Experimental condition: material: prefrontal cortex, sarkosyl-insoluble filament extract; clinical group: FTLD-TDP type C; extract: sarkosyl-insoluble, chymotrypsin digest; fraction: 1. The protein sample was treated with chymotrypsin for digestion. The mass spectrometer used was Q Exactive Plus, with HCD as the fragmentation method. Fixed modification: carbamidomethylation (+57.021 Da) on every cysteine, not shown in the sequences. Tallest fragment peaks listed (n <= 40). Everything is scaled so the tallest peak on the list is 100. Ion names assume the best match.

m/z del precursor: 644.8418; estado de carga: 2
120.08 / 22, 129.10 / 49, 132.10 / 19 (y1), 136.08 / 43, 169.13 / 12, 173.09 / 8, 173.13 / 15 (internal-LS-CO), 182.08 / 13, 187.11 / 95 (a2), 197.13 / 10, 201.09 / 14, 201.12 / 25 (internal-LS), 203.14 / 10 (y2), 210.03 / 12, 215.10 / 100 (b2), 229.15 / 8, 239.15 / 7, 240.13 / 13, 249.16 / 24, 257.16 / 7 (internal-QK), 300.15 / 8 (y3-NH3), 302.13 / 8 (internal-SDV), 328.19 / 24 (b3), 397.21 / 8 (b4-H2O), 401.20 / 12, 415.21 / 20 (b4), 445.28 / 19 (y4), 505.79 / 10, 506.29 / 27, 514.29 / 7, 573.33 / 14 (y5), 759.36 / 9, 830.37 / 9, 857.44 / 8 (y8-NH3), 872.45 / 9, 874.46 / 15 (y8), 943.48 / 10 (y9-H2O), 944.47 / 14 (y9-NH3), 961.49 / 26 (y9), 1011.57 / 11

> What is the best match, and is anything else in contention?
DVLSSDVQKNAL
Confidence: very high

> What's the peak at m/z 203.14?
That peak, m/z 203.14, is y2: the last 2 residues (AL), charge 1+.

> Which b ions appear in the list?
b2, b3 and b4.

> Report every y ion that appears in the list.
y1, y2, y4, y5, y8 and y9.